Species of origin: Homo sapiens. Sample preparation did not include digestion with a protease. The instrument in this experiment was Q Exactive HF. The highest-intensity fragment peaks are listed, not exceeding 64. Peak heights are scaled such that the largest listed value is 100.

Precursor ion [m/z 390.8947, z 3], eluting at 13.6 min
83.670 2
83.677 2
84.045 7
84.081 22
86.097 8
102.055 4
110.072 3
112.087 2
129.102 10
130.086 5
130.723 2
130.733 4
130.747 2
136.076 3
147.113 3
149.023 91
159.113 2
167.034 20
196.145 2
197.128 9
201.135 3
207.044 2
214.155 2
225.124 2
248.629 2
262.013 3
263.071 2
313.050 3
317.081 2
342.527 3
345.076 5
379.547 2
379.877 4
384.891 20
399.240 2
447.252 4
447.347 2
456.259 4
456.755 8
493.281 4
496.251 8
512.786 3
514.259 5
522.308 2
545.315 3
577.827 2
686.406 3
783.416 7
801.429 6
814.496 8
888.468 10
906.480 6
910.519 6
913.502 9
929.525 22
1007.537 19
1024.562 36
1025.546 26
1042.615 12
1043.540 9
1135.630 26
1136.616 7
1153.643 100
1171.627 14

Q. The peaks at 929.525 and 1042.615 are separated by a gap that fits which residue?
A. Peak-to-peak difference 113.090; matches leucine or isoleucine (L/I), residue mass 113.084.

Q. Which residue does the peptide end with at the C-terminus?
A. Lysine, symbol K.

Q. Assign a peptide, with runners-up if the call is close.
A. QLDRIQRNK 0.99

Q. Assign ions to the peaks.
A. y1 = 147.113 | y4 = 545.315 | y6 = 814.496 | y7 = 929.525 | y8 = 1042.615 | b7 = 910.519 | b8 = 1024.562 | b8^2+ = 512.786 | y1-H2O = 129.102 | y1-NH3 = 130.086 | y6-NH3^2+ = 399.240 | y7-H2O^2+ = 456.259 | y7-NH3^2+ = 456.755 | b2-NH3 = 225.124 | b4-NH3 = 496.251 | b4-NH3^2+ = 248.629 | b7-NH3^2+ = 447.252 | b8-NH3 = 1007.537 | a2 = 214.155 | precursor-H2O^3+ = 384.891 | imm Q-NH3 = 84.045 | imm K-NH3 = 84.081 | imm L/I = 86.097 | imm R-NH3 = 112.087

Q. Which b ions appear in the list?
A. b7 and b8.